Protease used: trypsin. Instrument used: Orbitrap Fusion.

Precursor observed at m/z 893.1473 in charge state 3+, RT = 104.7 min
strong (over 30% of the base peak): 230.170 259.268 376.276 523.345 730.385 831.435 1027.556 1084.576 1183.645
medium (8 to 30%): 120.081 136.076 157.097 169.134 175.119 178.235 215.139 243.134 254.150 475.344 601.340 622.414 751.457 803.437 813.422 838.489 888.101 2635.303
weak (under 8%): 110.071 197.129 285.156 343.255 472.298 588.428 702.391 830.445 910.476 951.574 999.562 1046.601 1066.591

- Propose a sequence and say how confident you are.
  {"(tmt)-IEEQ(deam)TPVGVLEADDLSEVFK(tmt)": "99%"}

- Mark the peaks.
  1084.576 = b8, 831.435 = b5, 523.345 = y2, 376.276 = y1, 230.170 = cleaved tag, 1027.556 = b7, 1183.645 = b9, 730.385 = b4, 838.489 = y5, 622.414 = y3, 813.422 = b5-H2O, 751.457 = y4, 243.134 = internal-LE, 254.150 = internal-PVG, 601.340 = b3, 120.081 = imm. F, 803.437 = a5, 169.134 = internal-PV-CO, 157.097 = internal-VG, 215.139 = internal-LE-CO, 197.129 = internal-PV, 910.476 = b6-H2O, 472.298 = b2, 951.574 = y6, 343.255 = b1, 1066.591 = y7, 999.562 = a7, 702.391 = a4

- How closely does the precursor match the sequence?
  The calculated value is m/z 893.1457, and the resulting error is +1.8 ppm.

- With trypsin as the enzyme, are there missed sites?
  No missed cleavages.